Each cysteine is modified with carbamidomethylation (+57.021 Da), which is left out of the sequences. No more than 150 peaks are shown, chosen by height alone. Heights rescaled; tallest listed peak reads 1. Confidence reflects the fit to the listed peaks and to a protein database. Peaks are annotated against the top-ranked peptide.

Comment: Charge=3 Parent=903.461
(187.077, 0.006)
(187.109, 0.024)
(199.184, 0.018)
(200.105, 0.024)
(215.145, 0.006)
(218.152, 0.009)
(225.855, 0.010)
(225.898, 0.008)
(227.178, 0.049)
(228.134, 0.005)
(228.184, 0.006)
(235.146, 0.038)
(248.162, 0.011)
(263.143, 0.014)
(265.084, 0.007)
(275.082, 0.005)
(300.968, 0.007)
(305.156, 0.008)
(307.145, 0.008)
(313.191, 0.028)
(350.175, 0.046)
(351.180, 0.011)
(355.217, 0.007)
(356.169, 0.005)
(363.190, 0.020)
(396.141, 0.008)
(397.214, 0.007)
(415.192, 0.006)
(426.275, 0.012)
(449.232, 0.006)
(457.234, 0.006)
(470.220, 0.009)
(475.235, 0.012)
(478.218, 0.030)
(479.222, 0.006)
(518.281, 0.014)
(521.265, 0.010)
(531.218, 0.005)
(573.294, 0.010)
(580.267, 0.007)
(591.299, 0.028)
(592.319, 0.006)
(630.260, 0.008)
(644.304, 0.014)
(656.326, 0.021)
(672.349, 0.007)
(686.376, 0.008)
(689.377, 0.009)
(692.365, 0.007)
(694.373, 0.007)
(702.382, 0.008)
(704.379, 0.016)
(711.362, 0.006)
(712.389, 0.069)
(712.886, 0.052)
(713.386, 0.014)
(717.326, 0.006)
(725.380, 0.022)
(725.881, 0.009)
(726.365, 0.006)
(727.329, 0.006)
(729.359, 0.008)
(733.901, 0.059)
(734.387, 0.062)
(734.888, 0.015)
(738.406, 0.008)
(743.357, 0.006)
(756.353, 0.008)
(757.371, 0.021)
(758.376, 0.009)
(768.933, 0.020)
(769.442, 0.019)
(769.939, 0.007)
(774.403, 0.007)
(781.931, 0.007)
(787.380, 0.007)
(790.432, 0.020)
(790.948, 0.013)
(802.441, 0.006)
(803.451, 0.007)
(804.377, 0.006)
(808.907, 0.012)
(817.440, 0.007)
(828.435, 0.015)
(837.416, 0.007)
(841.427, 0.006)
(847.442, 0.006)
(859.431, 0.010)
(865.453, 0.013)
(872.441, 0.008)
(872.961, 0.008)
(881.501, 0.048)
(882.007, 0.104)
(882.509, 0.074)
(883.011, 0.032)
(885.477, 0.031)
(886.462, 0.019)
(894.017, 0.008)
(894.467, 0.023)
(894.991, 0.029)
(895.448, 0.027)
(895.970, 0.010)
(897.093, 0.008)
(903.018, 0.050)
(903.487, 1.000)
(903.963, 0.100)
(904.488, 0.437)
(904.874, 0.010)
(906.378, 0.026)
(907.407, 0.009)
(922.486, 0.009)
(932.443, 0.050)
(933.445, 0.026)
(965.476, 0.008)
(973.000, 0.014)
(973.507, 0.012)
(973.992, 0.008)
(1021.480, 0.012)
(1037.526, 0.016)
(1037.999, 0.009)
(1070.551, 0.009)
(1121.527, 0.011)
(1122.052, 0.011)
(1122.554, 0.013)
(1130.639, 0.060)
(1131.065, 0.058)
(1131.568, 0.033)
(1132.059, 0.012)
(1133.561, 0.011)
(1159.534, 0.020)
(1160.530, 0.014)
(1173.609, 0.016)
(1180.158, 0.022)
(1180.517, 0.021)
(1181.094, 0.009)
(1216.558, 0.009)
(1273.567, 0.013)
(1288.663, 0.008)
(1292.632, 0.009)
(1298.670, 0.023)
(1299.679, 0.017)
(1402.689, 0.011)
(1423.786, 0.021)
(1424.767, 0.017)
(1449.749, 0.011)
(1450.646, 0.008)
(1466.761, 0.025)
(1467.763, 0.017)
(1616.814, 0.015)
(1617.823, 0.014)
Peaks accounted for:
  932.443 y8
  350.175 b3
  933.445 y8 isotope
  187.109 b2
  1037.526 y18++
  1173.609 y10
  1616.814 y14
  1617.823 y14 isotope
  518.281 y4
  973.000 b18++
  1122.554 y20-NH3++ isotope
  865.453 y15++
  973.507 b18++ isotope
  808.907 y14++
  1402.689 y12
  1121.527 y20-H2O++
  1122.052 y20-NH3++
  351.180 b3 isotope
  218.152 y2
  922.486 y16++
  1288.663 b12-H2O
  355.217 y3
Hits:
1. SVYVGEETNITLNDLKPAMDYHAK (99%)
Chemical formula: C119H186N30O40S
Backbone bonds with an ion: 13 of 23
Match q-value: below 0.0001
Protein match: Fibronectin type-III domain-containing protein 3A (FNDC3A, Q9Y2H6)
Residues: 323-346
Protein's organism: Homo sapiens
Residues whose order the peaks leave open: S1-V2, V4-E6, E7-T8, T11-L12, N13-D14, L15-K16, P17-A18, M19-D20, A23-K24

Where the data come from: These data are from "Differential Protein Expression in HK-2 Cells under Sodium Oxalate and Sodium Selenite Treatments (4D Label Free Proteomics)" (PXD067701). Species of origin: Homo sapiens. Human proximal tubular HK-2 cells were exposed to sodium oxalate (with sodium selenite also studied) to investigate oxalate-induced injury and ferroptosis by label-free proteomics. These runs hold untreated HK-2 cells and sodium oxalate-treated cells, three replicates each. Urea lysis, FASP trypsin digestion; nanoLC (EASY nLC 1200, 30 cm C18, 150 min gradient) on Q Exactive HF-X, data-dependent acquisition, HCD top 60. Experimental condition: strain: HK-2; material: cells. Proteolytic enzyme: trypsin. Method used for fragmentation: HCD.